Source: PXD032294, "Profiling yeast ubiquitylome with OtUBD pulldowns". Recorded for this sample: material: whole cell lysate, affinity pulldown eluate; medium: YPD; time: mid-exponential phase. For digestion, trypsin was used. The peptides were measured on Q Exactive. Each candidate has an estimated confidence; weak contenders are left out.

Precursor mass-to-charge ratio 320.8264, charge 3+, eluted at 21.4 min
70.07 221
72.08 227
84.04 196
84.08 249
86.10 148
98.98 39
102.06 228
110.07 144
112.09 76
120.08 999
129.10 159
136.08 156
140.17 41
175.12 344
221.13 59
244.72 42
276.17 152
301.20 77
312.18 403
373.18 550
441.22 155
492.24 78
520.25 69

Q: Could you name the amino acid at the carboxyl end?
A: Arginine [R].

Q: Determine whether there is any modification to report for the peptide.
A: No modifications to list.

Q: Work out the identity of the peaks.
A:
y1 175.12
y2 312.18
y3 441.22
b3 373.18
b4 520.25
Imm-E-H2O 84.04
Imm-E 102.06
Imm-H 110.07
Imm-R-NH3 112.09
Imm-F 120.08

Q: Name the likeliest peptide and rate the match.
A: RTDFEHR
Confidence in the match: 0.99
Other contenders: none close

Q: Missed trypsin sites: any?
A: 1 skipped, after R1.